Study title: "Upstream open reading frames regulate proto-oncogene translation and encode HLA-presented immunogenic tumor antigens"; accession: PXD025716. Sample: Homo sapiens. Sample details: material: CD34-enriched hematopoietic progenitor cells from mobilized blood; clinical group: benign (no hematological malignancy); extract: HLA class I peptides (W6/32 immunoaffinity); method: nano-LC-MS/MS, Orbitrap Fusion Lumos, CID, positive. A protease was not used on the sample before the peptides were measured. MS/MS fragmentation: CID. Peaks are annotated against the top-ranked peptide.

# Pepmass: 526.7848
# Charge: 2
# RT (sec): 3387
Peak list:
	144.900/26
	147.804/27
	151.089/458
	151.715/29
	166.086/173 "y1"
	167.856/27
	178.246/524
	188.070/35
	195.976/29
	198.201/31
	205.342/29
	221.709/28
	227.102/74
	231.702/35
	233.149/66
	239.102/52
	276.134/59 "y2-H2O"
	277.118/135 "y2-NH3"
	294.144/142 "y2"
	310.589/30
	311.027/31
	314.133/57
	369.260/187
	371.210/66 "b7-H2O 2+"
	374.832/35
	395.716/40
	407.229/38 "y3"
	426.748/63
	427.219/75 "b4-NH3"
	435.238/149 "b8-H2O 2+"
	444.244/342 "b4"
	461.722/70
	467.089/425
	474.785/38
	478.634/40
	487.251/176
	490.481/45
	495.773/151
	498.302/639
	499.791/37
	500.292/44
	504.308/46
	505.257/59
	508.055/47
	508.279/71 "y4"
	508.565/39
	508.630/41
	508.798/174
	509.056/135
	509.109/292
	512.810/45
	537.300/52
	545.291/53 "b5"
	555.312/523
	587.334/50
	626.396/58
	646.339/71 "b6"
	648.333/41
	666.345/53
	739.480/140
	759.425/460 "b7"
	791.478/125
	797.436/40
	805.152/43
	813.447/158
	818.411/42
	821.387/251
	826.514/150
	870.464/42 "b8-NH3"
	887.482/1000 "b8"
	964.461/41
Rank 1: KSLDTTLQF
Probability correct: 99%
Modified residues: none
Elemental formula: C47H77N11O16
Monoisotopic mass: 1051.5550 Da
Error: +0.1 ppm
Share of listed intensity explained: 32%
Bonds covered: 5 of 8
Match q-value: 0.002
Species: Homo sapiens
Residues whose order the peaks leave open: K1-D4